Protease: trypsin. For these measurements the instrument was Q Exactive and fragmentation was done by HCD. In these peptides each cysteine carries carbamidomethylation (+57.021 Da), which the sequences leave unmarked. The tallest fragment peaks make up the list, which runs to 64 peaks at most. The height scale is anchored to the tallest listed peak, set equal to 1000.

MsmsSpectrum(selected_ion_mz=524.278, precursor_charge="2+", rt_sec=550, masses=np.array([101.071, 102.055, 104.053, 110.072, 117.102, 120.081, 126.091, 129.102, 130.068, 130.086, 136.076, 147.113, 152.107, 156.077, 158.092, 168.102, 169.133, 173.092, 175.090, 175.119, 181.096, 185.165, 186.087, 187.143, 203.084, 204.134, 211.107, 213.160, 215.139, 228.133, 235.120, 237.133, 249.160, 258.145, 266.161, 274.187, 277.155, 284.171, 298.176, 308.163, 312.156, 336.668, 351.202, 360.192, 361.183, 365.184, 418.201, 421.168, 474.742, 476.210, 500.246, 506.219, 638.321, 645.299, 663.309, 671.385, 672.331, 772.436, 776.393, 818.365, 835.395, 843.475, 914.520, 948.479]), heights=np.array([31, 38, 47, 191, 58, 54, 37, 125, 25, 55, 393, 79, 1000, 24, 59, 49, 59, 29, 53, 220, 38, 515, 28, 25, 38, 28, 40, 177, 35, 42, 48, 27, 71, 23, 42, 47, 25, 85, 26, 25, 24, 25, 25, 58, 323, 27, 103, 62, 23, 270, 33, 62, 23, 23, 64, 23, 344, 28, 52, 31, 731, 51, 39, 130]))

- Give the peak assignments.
  175.119 [y1], 361.183 [y3], 476.210 [y4], 672.331 [y5], 336.668 [y5(2+)], 835.395 [y6], 418.201 [y6(2+)], 948.479 [y7], 474.742 [y7(2+)], 213.160 [b2], 158.092 [y1-NH3], 818.365 [y6-NH3], 185.165 [a2], 249.160 [internal-LY-CO], 277.155 [internal-LY], 312.156 [internal-K(+68.03)D], 360.192 [internal-YK(+68.03)], 102.055 [E immonium], 136.076 [Y immonium]

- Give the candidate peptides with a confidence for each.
  #1 VLYK(+68.03)DGER (prob. 90%)

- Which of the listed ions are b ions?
  b2.